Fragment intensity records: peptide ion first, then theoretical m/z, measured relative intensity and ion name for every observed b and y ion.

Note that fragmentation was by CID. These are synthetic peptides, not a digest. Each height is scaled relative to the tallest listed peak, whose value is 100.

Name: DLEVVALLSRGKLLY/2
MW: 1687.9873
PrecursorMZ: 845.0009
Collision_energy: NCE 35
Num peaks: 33
295.165 2 y2
358.161 19 b3
408.249 2 y3
457.229 22 b4
531.837 1 y9++
536.344 2 y4
556.298 13 b5
567.356 2 y10++
577.332 1 b11++
593.366 9 y5
616.890 6 y11++
627.335 25 b6
641.380 12 b12++
666.424 12 y12++
697.922 100 b13++
730.945 8 y13++
740.419 49 b7
749.467 14 y6
754.464 77 b14++
787.487 12 y14++
836.499 25 y7
853.503 9 b8
940.535 7 b9
949.583 32 y8
1062.667 25 y9
1096.636 41 b10
1133.704 35 y10
1153.658 15 b11
1232.772 19 y11
1281.753 29 b12
1331.841 4 y12
1394.837 4 b13
1460.884 1 y13

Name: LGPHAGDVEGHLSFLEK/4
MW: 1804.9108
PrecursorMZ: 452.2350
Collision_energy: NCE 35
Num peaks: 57
138.581 1 y2++
147.113 7 y1
171.113 49 b2
195.123 4 y3++
203.116 8 b4++
238.634 4 b5++
267.145 3 b6++
268.166 2 b3
268.658 2 y4++
276.155 4 y2
310.840 2 y8+++
312.174 2 y5++
324.659 20 b7++
368.716 10 y6++
374.193 14 b8++
389.239 8 y3
395.200 12 b12+++
405.224 20 b4
424.211 20 b13+++
425.219 15 y11+++
437.245 21 y7++
438.714 21 b9++
444.226 10 y12+++
465.756 43 y8++
473.233 1 b14+++
476.262 3 b5
510.928 3 b15+++
530.277 45 y9++
533.283 4 b6
535.754 58 b11++
553.942 44 b16+++
579.811 56 y10++
592.296 12 b12++
623.340 43 y5
635.812 8 b13++
637.325 38 y11++
648.310 23 b7
665.836 41 y12++
701.354 100 y13++
709.347 33 b14++
736.424 29 y6
747.378 10 b8
765.889 33 b15++
769.884 17 y14++
818.410 1 y15++
830.410 1 b16++
873.483 2 y7
876.421 1 b9
930.504 3 y8
933.442 2 b10
1059.547 1 y9
1070.501 1 b11
1158.615 1 y10
1183.585 1 b12
1273.642 1 y11
1330.664 1 y12
1401.701 1 y13

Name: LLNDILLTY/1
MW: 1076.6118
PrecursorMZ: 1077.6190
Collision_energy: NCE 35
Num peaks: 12
341.218 1 b3
396.213 1 y3
456.245 17 b4
509.297 2 y4
569.329 33 b5
622.381 2 y5
682.413 68 b6
737.408 3 y6
795.497 79 b7
851.451 11 y7
896.545 100 b8
964.535 1 y8

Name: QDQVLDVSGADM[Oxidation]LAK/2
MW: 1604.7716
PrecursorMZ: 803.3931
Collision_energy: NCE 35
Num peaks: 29
244.093 4 b2
331.234 4 y3
361.181 1 y7++
372.151 13 b3
454.231 35 y9++
471.220 14 b4
478.269 11 y4
568.287 7 y11++
584.304 12 b5
593.296 17 y5
617.821 1 y12++
664.333 13 y6
699.331 14 b6
721.355 65 y7
739.364 3 y14++
808.387 28 y8
885.431 16 b8
907.455 52 y9
942.453 2 b9
1013.490 5 b10
1022.482 100 y10
1128.517 4 b11
1135.566 80 y11
1234.635 17 y12
1275.552 2 b12
1362.693 6 y13
1388.636 3 b13
1459.673 9 b14
1477.720 1 y14